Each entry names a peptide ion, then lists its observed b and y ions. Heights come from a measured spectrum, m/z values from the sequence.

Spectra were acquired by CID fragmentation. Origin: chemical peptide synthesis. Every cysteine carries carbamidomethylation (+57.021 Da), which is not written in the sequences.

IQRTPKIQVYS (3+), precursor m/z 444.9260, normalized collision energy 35
242.150 : 11 "b2"
250.153 : 2 "b4^2"
269.113 : 63 "y2"
298.679 : 1 "b5^2"
362.727 : 4 "b6^2"
368.182 : 2 "y3"
369.213 : 1 "y6^2"
398.251 : 10 "b3"
419.269 : 4 "b7^2"
468.263 : 2 "y8^2"
483.298 : 45 "b8^2"
496.240 : 1 "y4"
499.299 : 11 "b4"
532.832 : 999 "b9^2"
546.314 : 4 "y9^2"
596.352 : 3 "b5"
609.324 : 1 "y5"
610.343 : 2 "y10^2"
614.364 : 577 "b10^2"
724.446 : 2 "b6"
737.419 : 1 "y6"
834.472 : 1 "y7"
837.531 : 1 "b7"
935.520 : 1 "y8"

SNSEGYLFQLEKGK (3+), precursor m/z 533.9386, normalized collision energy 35
202.082 : 102 "b2"
204.134 : 2 "y2"
289.114 : 14 "b3"
332.229 : 9 "y3"
351.711 : 6 "y6^2"
418.157 : 7 "b4"
425.245 : 9 "y7^2"
461.272 : 69 "y4"
475.178 : 1 "b5"
481.787 : 12 "y8^2"
563.319 : 28 "y9^2"
574.356 : 10 "y5"
591.830 : 476 "y10^2"
638.242 : 2 "b6"
656.351 : 147 "y11^2"
699.867 : 999 "y12^2"
702.414 : 8 "y6"
751.326 : 4 "b7"
756.888 : 42 "y13^2"
849.483 : 1 "y7"
898.394 : 1 "b8"
1026.453 : 1 "b9"
1182.652 : 1 "y10"
1268.579 : 1 "b11"

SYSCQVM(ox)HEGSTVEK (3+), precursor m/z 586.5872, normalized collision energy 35
188.116 : 1 "y3^2"
251.103 : 71 "b2"
276.155 : 5 "y2"
338.135 : 11 "b3"
443.717 : 17 "y8^2"
476.271 : 4 "y4"
505.197 : 4 "b8^2"
517.235 : 19 "y9^2"
563.304 : 6 "y5"
566.769 : 37 "y10^2"
569.718 : 30 "b9^2"
598.229 : 3 "b10^2"
620.325 : 20 "y6"
626.224 : 7 "b5"
630.798 : 18 "y11^2"
641.745 : 5 "b11^2"
692.269 : 2 "b12^2"
710.813 : 112 "y12^2"
725.292 : 3 "b6"
741.803 : 2 "b13^2"
749.368 : 6 "y7"
754.329 : 999 "y13^2"
806.324 : 3 "b14^2"
835.861 : 11 "y14^2"
872.328 : 5 "b7"
886.427 : 2 "y8"
1033.462 : 1 "y9"
1132.530 : 2 "y10"

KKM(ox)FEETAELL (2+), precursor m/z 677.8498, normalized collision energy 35
245.186 : 48 "y2"
257.197 : 10 "b2"
374.229 : 7 "y3"
404.233 : 15 "b3"
405.197 : 7 "b6^2"
445.266 : 10 "y4"
455.721 : 17 "b7^2"
491.239 : 25 "b8^2"
546.313 : 108 "y5"
551.301 : 25 "b4"
555.760 : 389 "b9^2"
612.302 : 999 "b10^2"
680.344 : 14 "b5"
804.399 : 5 "y7"
809.386 : 77 "b6"
910.434 : 46 "b7"
951.467 : 7 "y8"
981.471 : 89 "b8"
1098.502 : 11 "y9"
1110.514 : 194 "b9"
1223.598 : 14 "b10"
1226.597 : 37 "y10"

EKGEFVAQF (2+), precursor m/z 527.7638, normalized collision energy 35
166.086 : 293 "y1"
258.145 : 21 "b2"
294.145 : 234 "y2"
296.142 : 2 "b5^2"
315.166 : 14 "b3"
365.182 : 999 "y3"
381.195 : 31 "b7^2"
444.209 : 127 "b4"
445.224 : 302 "b8^2"
463.243 : 13 "y8^2"
464.250 : 212 "y4"
591.277 : 105 "b5"
611.319 : 190 "y5"
690.346 : 444 "b6"
740.361 : 8 "y6"
761.383 : 213 "b7"
797.383 : 104 "y7"
889.441 : 457 "b8"

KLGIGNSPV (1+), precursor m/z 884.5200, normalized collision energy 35
299.208 : 56 "b3"
302.171 : 29 "y3"
412.292 : 278 "b4"
416.214 : 8 "y4"
469.313 : 95 "b5"
473.235 : 18 "y5"
583.356 : 199 "b6"
586.320 : 124 "y6"
643.341 : 239 "y7"
670.388 : 999 "b7"
756.425 : 267 "y8"
767.441 : 147 "b8"